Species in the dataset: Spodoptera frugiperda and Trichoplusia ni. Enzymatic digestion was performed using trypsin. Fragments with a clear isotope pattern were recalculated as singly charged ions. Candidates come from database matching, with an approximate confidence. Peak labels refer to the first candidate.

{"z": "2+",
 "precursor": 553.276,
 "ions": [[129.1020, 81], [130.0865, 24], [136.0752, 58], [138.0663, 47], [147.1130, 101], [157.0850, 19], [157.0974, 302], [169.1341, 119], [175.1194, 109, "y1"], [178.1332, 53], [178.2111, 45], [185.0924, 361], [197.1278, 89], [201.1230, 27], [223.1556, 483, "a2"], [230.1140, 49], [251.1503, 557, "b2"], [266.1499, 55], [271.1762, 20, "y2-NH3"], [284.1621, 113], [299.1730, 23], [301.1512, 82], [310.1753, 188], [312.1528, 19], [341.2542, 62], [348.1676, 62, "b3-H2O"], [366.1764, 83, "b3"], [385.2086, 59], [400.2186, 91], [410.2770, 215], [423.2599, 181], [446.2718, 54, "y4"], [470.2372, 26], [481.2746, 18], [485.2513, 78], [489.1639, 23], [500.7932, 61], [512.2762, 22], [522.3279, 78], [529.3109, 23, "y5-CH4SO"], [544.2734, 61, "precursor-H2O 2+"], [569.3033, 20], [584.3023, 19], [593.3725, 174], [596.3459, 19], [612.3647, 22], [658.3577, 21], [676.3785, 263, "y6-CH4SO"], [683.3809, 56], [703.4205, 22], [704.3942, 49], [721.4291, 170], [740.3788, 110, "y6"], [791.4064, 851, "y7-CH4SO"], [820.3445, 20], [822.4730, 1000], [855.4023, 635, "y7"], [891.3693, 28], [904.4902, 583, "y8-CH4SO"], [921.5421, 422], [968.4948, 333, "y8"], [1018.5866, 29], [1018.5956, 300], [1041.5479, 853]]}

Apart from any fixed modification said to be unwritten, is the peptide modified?
Modified: yes (oxidation on M5).

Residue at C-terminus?
R, that is, arginine.

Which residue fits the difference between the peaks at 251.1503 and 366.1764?
Delta = 115.0261; match: aspartate (D) (residue mass 115.0269).

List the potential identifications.
1) HLDFM(+15.99)ASIR, probability 0.99